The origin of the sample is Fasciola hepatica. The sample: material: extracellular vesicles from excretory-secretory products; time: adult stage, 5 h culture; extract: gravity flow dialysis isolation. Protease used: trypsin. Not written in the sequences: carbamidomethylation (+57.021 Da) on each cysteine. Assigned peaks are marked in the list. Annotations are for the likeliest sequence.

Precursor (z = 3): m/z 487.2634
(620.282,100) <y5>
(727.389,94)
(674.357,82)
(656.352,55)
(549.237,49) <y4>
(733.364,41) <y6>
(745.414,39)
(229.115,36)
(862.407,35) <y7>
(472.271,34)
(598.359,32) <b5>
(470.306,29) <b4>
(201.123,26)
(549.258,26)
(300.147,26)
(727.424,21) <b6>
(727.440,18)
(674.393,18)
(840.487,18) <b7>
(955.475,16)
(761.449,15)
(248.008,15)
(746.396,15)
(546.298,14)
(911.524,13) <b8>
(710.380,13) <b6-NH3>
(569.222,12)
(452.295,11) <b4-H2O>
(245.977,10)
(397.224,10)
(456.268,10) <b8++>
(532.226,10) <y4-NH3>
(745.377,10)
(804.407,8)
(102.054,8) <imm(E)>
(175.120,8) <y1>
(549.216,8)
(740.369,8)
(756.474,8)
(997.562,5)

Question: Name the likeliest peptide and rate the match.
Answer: RLLSQELANMER (firm, 99%)

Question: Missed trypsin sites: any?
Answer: 1 found, after R1.

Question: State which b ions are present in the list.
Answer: b4, b5, b6, b7 and b8.

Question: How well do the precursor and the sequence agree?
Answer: The m/z should be 487.2610 in theory, so the error is +4.8 ppm.